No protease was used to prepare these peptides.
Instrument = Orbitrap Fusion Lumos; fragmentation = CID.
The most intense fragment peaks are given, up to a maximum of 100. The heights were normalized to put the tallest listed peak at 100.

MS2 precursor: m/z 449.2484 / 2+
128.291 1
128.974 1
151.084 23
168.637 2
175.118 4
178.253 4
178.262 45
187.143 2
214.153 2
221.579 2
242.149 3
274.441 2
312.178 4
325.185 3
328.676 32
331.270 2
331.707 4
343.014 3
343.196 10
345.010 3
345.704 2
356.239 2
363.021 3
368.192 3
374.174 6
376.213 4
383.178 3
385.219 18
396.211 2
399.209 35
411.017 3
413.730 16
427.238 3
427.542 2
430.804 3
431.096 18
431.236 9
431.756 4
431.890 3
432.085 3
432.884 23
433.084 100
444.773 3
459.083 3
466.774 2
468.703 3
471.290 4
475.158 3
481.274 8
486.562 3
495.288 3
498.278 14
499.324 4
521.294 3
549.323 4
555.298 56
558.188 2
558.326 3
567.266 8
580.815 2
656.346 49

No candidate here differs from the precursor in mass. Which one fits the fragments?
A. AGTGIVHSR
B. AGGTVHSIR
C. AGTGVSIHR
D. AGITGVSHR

Answer D: AGITGVSHR.

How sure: 99%
Peak labels: y1 = 175.118, y2 = 312.178, y3 = 399.209, y4 = 498.278, y5 = 555.298, y6 = 656.346, y6²⁺ = 328.676, y7²⁺ = 385.219, y8²⁺ = 413.730, b3 = 242.149, b4 = 343.196, y7-H2O²⁺ = 376.213, b4-H2O = 325.185, b6-H2O = 481.274, a3 = 214.153